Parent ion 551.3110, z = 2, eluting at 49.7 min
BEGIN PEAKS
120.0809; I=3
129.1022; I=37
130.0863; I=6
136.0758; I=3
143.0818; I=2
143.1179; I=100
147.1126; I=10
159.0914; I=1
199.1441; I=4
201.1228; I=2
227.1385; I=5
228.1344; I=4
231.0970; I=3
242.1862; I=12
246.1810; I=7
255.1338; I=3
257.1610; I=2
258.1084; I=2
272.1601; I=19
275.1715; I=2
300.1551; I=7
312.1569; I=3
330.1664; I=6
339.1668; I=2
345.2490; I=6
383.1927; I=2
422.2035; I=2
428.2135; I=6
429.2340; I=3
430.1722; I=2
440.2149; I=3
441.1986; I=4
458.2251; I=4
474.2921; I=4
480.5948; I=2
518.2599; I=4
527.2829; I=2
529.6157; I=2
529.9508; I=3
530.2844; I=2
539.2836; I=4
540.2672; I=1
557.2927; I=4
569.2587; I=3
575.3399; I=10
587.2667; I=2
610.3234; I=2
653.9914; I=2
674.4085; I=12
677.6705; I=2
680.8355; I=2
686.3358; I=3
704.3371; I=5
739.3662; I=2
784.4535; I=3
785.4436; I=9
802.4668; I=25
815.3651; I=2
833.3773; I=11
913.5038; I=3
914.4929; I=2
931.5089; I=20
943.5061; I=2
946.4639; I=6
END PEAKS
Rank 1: (+57.02)-IEQVTEVVK
Confidence in the match: 80%
Next best: another sequence or form (confidence 20%)
Peak identities:
- 129.1022: y1-H2O
- 130.0863: y1-NH3
- 143.1179: a1
- 147.1126: y1
- 199.1441: internal VV
- 201.1228: internal VT
- 228.1344: internal QV
- 231.0970: internal TE
- 246.1810: y2
- 258.1084: internal EQ
- 272.1601: a2
- 300.1551: b2
- 312.1569: internal VTE-H2O
- 330.1664: internal VTE
- 345.2490: y3
- 428.2135: b3
- 429.2340: internal VTEV
- 458.2251: internal EQVT
- 474.2921: y4
- 527.2829: b4
- 575.3399: y5
- 610.3234: b5-H2O
- 674.4085: y6
- 739.3662: b6-H2O
- 784.4535: y7-H2O
- 785.4436: y7-NH3
- 802.4668: y7
- 913.5038: y8-H2O
- 931.5089: y8

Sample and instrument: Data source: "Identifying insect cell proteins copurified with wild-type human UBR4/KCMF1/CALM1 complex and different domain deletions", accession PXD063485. The sample originates from Trichoplusia ni. Sample conditions: strain: High Five cells; material: purified recombinant human UBR4/KCMF1/CALM1 complex with copurified insect proteins; extract: HisTrap affinity and size-exclusion purification. Cleavage enzyme: trypsin. These are HCD spectra acquired on Orbitrap Exploris 480.